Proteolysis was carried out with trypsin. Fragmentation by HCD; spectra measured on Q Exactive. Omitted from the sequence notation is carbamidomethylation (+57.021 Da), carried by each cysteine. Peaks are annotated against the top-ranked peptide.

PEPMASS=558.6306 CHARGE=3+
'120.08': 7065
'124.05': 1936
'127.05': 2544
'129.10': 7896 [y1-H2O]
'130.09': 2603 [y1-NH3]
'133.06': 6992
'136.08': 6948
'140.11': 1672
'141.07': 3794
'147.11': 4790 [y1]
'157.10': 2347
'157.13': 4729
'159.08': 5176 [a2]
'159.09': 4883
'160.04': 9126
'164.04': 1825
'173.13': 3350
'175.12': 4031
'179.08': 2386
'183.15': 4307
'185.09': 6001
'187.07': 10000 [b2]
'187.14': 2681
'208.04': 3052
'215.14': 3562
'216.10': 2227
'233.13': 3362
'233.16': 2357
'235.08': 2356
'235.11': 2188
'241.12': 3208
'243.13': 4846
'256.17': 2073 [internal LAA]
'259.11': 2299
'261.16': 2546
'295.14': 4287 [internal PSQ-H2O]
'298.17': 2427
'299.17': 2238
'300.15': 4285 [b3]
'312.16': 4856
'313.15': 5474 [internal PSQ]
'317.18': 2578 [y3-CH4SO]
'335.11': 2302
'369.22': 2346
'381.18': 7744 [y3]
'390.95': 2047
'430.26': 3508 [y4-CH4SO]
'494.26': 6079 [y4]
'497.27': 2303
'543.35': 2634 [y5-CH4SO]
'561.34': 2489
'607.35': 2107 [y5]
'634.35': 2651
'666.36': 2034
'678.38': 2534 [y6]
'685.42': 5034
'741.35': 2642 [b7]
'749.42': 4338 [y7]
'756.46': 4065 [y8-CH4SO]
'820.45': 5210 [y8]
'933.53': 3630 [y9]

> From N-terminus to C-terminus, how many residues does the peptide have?
The peptide has 16 residues.

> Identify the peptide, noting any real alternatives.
{"GELEPSQLAAALISM(ox)K": 0.99}

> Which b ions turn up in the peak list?
b2, b3 and b7.